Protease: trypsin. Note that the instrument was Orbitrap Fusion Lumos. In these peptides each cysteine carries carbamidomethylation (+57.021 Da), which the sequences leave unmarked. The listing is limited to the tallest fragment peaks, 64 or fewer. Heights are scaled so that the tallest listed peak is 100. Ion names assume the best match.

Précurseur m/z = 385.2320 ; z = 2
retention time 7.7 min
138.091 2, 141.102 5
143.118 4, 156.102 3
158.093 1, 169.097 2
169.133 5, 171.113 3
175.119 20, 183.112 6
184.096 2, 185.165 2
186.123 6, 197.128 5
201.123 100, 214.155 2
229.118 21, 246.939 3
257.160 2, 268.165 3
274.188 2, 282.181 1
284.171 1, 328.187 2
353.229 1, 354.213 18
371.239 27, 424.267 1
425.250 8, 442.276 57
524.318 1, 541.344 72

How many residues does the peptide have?
7 residues in total.

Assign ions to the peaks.
internal-AP-CO at 141.102, internal-VA-CO at 143.118, y1-NH3 at 158.093, internal-AP at 169.097, internal-PV-CO at 169.133, internal-VA at 171.113, y1 at 175.119, internal-PV at 197.128, a2 at 201.123, b2 at 229.118, y2-NH3 at 257.160, internal-VAP at 268.165, y2 at 274.188, b3 at 328.187, y3-H2O at 353.229, y3-NH3 at 354.213, y3 at 371.239, y4-H2O at 424.267, y4-NH3 at 425.250, y4 at 442.276, y5-NH3 at 524.318, y5 at 541.344

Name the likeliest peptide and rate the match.
1) DLVAPVR 99%

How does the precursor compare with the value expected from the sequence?
The error is +0.1 ppm relative to the theoretical m/z of 385.2320.